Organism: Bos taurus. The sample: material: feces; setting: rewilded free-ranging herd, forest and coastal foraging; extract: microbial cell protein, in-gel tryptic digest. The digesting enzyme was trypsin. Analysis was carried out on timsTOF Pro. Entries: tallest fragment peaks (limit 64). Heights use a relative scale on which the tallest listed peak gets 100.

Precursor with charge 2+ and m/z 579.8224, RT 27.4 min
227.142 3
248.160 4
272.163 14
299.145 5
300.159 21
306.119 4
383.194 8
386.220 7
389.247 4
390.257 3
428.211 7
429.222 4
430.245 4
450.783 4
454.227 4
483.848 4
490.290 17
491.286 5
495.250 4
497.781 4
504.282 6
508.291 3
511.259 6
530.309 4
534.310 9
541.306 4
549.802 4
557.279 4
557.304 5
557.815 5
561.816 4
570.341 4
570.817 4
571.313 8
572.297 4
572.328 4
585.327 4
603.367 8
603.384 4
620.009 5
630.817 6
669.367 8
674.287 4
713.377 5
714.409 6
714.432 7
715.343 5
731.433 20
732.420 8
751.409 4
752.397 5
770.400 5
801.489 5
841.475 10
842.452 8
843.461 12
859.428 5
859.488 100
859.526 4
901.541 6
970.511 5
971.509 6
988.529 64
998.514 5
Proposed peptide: (+57.02)-IEQQLTLEK, possible
Neutral mass: 1157.630 Da
Matched peaks: 272.163 is a2 | 300.159 is b2 | 389.247 is y3 | 428.211 is b3 | 430.245 is y7++ | 490.290 is y4 | 570.817 is parent-H2O++ | 571.313 is parent-NH3++ | 603.367 is y5 | 669.367 is b5 | 714.409 is y6-NH3 | 731.433 is y6 | 752.397 is b6-H2O | 770.400 is b6 | 841.475 is y7-H2O | 842.452 is y7-NH3 | 859.488 is y7 | 970.511 is y8-H2O | 971.509 is y8-NH3 | 988.529 is y8